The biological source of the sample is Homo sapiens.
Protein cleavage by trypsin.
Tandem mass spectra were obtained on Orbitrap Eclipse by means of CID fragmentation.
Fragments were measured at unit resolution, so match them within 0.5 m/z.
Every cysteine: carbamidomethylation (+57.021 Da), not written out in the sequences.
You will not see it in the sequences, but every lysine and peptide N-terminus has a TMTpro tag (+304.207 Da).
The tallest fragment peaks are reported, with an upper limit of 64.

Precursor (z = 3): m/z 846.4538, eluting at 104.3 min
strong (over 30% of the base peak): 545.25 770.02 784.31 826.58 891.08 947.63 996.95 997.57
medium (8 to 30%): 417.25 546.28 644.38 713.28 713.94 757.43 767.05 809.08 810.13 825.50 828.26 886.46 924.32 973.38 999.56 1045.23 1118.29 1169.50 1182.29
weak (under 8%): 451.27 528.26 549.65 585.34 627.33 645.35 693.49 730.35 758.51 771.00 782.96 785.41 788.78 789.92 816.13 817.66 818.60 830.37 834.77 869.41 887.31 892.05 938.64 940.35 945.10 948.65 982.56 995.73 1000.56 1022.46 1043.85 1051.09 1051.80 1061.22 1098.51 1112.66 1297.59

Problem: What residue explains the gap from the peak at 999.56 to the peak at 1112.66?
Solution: The gap amounts to 113.10; the matching residue is leucine or isoleucine (L/I) at residue mass 113.08.

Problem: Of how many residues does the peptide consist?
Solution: Number of residues: 19.

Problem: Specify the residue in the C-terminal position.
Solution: That is arginine (R).

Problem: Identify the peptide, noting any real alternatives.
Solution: YMSVNQAAQQLLEIVQNQR - 99%

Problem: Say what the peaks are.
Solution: y3 at 417.25, y4 at 545.25, y5 at 644.38, y6 at 757.43, y7 at 886.46, y8 at 999.56, y9 at 1112.66, b7 at 1098.51, b8 at 1169.50, b9 at 1297.59, b10++ at 713.28, b11++ at 770.02, b12++ at 826.58, b13++ at 891.08, b14++ at 947.63, b15++ at 996.95, b16++ at 1061.22, b17++ at 1118.29, b18++ at 1182.29, y4-NH3 at 528.26, y5-NH3 at 627.33, y7-NH3 at 869.41, y8-NH3 at 982.56, y4 M+1 at 546.28, y5 M+1 at 645.35, y6 M+1 at 758.51, y7 M+1 at 887.31, y8 M+1 at 1000.56

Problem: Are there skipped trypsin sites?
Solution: No missed sites.

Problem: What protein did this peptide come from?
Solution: Diphthine methyl ester synthase (DPH5, Q9H2P9), residues 187 to 205.